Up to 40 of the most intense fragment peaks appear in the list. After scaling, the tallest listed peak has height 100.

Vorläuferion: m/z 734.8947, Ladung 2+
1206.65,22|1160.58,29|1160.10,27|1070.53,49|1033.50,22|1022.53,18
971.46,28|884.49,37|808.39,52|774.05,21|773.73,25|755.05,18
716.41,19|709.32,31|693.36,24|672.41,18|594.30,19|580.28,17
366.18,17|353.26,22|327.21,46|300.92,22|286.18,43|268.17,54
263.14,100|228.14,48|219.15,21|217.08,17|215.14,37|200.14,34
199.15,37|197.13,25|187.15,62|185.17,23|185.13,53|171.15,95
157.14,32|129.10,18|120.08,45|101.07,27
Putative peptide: LATIVDDLHLDPF
Chance of being right: 85%
Close rivals: another sequence or form, 15%
Precursor error: +9.5 ppm | Bonds covered: 5 of 12 | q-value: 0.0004 | Precursor neutral mass: 1467.775 Da | Termini: one end was not made by the enzyme | Stretches of unproven order: L1-A2, D6-D11, P12-F13
Peak assignments: 263.14 (y2), 268.17 (b3-H2O), 185.13 (b2), 1070.53 (y9), 120.08 (imm F), 286.18 (b3), 157.14 (a2), 971.46 (y8), 1206.65 (b11), 366.18 (internal-DLH)

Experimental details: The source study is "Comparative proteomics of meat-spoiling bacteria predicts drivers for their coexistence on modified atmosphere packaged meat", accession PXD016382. Sample details: material: bacterial cells; medium: meat simulation medium; time: exponential growth phase. The protease used was trypsin. The instrument in this experiment was Q Exactive HF-X; ions were fragmented by HCD.